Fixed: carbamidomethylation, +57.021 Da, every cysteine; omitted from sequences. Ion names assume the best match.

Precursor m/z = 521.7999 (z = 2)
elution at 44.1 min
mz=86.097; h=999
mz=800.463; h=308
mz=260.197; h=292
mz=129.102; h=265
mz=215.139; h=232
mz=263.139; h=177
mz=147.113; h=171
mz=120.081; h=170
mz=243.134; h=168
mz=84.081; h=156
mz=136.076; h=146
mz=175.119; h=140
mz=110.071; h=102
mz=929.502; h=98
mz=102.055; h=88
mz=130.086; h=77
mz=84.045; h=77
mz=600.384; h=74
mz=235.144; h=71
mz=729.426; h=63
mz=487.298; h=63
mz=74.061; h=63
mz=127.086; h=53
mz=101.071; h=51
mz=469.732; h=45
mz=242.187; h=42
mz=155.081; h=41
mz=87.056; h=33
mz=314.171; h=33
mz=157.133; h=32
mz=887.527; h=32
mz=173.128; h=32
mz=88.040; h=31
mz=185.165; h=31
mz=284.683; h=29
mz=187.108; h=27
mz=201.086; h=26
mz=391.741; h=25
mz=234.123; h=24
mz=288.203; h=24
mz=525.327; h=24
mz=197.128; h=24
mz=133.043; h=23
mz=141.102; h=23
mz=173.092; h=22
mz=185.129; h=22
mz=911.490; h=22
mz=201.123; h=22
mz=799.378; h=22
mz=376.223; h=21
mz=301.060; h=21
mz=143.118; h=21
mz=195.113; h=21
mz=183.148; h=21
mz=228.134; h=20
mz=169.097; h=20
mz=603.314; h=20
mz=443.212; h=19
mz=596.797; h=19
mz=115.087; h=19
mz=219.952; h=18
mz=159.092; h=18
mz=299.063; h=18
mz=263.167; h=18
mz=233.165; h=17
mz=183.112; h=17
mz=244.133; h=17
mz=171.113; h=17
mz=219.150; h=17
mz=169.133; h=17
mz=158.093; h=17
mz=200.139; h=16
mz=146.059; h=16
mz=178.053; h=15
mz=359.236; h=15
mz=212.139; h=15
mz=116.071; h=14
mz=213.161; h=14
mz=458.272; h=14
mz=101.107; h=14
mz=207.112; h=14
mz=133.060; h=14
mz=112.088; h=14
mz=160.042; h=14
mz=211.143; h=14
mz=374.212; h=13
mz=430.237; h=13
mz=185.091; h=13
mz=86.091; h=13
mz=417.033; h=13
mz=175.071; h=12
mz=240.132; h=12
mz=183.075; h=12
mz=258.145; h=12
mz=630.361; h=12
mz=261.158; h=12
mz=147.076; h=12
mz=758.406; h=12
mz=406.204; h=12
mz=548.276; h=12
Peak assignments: 175.12 (y1), 288.20 (y2), 359.24 (y3), 487.30 (y4), 600.38 (y5), 729.43 (y6), 800.46 (y7), 929.50 (y8), 243.13 (b2), 314.17 (b3), 443.21 (b4), 158.09 (y1-NH3), 911.49 (y8-H2O), 215.14 (a2), 157.13 (internal AL-CO), 173.09 (internal EA-CO), 183.08 (internal EA-H2O), 185.13 (internal AL), 201.09 (internal EA), 84.05 (imm(E-H2O)), 86.10 (imm(L/I)), 101.07 (imm(Q)), 102.06 (imm(E)), 112.09 (imm(R-NH3))
Best candidate: IEAEIQALR, 99%
Modified residues: none
Elemental formula: C45H79N13O15
Theoretical neutral mass: 1041.5819 Da
Precursor mass error: +3.2 ppm
Share of listed intensity explained: 47%
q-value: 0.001
Organism: Homo sapiens
Specificity: one end was not made by the enzyme
Order not fixed by the main ion series: none

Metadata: In terms of species, the sample is from Homo sapiens. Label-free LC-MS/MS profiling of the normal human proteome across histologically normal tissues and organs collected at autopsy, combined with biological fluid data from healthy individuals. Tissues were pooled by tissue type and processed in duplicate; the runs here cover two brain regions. Enzymatic digestion was performed using trypsin. The mass spectrometer used was Q Exactive HF, with HCD as the fragmentation method.